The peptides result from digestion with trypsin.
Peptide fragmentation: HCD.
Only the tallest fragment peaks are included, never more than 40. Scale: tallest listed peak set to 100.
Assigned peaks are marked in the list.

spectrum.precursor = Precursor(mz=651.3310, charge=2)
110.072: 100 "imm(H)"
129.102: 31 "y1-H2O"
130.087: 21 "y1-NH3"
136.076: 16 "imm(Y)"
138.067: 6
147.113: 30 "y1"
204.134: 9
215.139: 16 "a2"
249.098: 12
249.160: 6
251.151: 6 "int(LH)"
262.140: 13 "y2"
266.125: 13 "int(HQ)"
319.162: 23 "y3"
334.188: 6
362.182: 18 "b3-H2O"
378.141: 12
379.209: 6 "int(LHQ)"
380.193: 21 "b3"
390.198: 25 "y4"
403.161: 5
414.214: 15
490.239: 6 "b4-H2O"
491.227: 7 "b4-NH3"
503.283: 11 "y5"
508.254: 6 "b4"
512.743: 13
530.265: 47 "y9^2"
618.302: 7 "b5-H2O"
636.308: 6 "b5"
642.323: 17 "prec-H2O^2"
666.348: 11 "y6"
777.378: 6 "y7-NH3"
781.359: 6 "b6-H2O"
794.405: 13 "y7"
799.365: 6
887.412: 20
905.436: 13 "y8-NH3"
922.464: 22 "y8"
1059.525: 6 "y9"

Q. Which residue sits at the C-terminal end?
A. Residue: lysine (K).

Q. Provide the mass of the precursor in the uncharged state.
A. The neutral mass is 1300.647 Da, from (m/z − 1.00728) × 2.

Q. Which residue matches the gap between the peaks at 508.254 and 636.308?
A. They sit 128.054 apart, and that matches glutamine (Q) (residue mass 128.059).

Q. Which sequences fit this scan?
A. ELHQQYLAGDK
How sure: 0.99
Alternative assignments: none